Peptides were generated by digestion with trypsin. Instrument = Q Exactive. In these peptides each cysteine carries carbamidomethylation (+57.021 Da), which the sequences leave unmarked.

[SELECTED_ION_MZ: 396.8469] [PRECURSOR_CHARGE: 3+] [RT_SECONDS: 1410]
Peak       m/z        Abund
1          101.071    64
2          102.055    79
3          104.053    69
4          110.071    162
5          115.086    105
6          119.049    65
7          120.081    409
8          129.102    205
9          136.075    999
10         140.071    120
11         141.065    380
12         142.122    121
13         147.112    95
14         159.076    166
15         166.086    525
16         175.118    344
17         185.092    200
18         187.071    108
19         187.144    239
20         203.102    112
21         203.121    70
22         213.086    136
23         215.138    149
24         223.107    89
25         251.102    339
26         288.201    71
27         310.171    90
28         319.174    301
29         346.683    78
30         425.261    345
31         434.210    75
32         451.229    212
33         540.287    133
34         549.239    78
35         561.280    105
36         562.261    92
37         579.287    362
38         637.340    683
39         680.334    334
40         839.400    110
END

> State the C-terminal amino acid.
Arginine, written R.

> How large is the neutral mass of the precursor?
That works out to 1187.519 Da: (m/z − 1.00728) × 3.

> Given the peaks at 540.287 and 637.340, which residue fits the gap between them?
gap=97.053; residue=proline (P); residue mass=97.053

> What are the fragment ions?
110.071: imm H; 136.075: imm Y; 159.076: a2; 175.118: y1; 185.092: DP-CO internal; 187.071: b2; 213.086: DP internal; 223.107: YS-CO internal; 251.102: YS internal; 288.201: y2; 310.171: y5-H2O^2+; 319.174: y5^2+; 425.261: y3; 540.287: y4; 637.340: y5; 839.400: y7

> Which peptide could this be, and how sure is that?
#1 ADYSDPDHLR: confident, 99%